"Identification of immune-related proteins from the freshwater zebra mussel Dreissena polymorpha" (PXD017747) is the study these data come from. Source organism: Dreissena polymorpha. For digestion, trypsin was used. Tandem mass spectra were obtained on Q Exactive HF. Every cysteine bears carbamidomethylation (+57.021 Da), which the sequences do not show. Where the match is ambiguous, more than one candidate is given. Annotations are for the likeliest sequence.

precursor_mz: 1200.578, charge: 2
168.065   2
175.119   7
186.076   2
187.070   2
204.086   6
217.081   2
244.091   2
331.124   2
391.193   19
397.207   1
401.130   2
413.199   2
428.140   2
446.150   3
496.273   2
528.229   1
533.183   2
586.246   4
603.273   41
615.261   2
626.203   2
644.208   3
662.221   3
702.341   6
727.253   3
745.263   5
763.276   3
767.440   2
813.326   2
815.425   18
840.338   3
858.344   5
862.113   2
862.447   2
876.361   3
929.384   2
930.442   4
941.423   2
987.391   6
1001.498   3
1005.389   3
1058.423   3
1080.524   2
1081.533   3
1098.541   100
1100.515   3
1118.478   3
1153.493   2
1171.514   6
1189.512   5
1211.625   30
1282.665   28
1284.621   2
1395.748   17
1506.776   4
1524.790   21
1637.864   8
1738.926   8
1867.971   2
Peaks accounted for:
mz,ion
175.119,y1
391.193,y3
603.273,y5
702.341,y6
815.425,y7
930.442,y8
1001.498,y9
1098.541,y10
1211.625,y11
1282.665,y12
1395.748,y13
1524.790,y14
1637.864,y15
1738.926,y16
1867.971,y17
244.091,b3
331.124,b4
446.150,b5
533.183,b6
662.221,b7
763.276,b8
876.361,b9
1005.389,b10
1118.478,b11
1189.512,b12
586.246,y5-NH3
1080.524,y10-H2O
1081.533,y10-NH3
1506.776,y14-H2O
428.140,b5-H2O
644.208,b7-H2O
745.263,b8-H2O
858.344,b9-H2O
987.391,b10-H2O
1171.514,b12-H2O
187.070,internal-GE
217.081,internal-ES
397.207,internal-LPAD
496.273,internal-PADLV
Best candidate: GGESDSETIELALPADLVPDSER
Posterior probability: 0.99
Other possibilities: nothing close
Molecular formula: C100H162N26O42; Explained intensity: 90%; Bond coverage: 18 of 22; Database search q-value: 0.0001; From protein: Uncharacterized protein (DPMN_108189, A0A9D4QKP6); Taxon: Dreissena polymorpha